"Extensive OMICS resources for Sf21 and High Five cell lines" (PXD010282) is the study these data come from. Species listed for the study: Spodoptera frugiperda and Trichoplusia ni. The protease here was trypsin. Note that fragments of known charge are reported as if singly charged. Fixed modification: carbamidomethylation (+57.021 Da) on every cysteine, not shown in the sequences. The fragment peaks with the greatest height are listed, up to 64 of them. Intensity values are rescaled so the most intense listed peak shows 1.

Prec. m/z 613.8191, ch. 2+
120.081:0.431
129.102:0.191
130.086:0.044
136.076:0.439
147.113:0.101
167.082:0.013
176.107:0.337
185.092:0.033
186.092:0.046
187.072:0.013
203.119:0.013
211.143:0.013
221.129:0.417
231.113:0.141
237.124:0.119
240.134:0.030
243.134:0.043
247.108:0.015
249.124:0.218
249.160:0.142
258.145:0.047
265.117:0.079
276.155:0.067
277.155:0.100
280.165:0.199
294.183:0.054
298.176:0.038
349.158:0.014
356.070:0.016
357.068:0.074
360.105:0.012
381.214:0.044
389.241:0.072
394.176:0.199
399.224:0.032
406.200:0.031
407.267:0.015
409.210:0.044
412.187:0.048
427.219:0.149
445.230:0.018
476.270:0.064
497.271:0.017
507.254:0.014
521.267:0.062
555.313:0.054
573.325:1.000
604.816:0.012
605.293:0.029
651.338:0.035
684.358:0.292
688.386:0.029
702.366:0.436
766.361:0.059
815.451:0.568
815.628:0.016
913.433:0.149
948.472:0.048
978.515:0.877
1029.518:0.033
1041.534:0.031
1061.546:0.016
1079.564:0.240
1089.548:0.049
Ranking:
* FTYLEPSLEK | 0.99
Monoisotopic mass: 1225.6231 Da
Error: +0.5 ppm
Matched intensity: 84%
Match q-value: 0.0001
Protein: POC1 centriolar protein homolog A-like (LOC113508541, A0A7E5X4X7)
Organism: Trichoplusia ni
Observed mass: 1225.624 Da
Annotated peaks: 573.325 is y5, 978.515 is y8, 815.451 is y7, 136.076 is Imm-Y, 702.366 is y6, 120.081 is Imm-F, 221.129 is a2, 684.358 is y6-H2O, 1079.564 is y9, 249.124 is b2, 394.176 is b3-H2O, 280.165 is internal PSL-H2O, 129.102 is y1-H2O, 427.219 is internal LEPS, 249.160 is internal YL-CO, 231.113 is b2-H2O, 237.124 is internal TY-CO, 147.113 is y1, 277.155 is internal YL, 265.117 is internal TY, 389.241 is y3, 276.155 is y2, 476.270 is y4, 555.313 is y5-H2O, 412.187 is b3, 258.145 is y2-H2O, 130.086 is y1-NH3, 243.134 is internal LE, 298.176 is internal PSL, 185.092 is internal PS, 399.224 is y7-H2O 2+, 406.200 is internal YLE, 1061.546 is y9-H2O, 247.108 is internal TY-H2O, 167.082 is internal PS-H2O, 604.816 is prec-H2O 2+